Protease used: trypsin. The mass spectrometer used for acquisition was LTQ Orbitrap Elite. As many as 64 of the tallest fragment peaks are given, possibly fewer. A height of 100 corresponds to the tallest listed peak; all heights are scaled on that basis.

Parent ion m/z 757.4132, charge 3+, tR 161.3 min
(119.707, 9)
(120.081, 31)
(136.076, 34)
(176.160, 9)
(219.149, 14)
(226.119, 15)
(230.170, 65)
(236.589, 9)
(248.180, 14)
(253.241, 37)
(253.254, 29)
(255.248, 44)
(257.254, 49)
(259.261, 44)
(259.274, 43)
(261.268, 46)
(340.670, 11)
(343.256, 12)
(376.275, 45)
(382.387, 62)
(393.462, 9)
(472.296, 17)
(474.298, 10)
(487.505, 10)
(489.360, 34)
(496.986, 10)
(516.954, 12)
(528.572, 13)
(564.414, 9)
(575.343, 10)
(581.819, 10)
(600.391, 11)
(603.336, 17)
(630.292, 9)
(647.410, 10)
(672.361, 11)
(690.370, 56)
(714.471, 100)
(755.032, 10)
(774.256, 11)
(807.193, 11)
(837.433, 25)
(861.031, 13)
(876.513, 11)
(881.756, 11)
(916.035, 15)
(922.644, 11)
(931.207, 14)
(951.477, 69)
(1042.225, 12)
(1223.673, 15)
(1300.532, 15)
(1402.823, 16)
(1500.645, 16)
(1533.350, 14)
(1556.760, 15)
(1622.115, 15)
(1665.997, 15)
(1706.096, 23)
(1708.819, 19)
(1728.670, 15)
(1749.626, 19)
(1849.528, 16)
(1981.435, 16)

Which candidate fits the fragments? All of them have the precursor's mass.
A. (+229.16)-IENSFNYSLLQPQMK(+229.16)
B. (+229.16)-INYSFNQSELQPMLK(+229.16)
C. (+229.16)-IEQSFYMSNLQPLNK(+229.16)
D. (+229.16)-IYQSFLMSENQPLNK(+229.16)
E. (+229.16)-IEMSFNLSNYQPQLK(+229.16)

E. Matched b and y fragment ions: 3 for A, 3 for B, 3 for C, 2 for D and 10 for E.

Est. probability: 0.99
Fragment ions: {"120.081": "imm. F", "136.076": "imm. Y", "230.170": "tag ion", "343.256": "b1", "376.275": "y1", "472.296": "b2", "489.360": "y2", "575.343": "a3", "600.391": "y3-NH3", "603.336": "b3", "672.361": "b4-H2O", "690.370": "b4", "714.471": "y4", "837.433": "b5", "951.477": "b6", "1556.760": "b11"}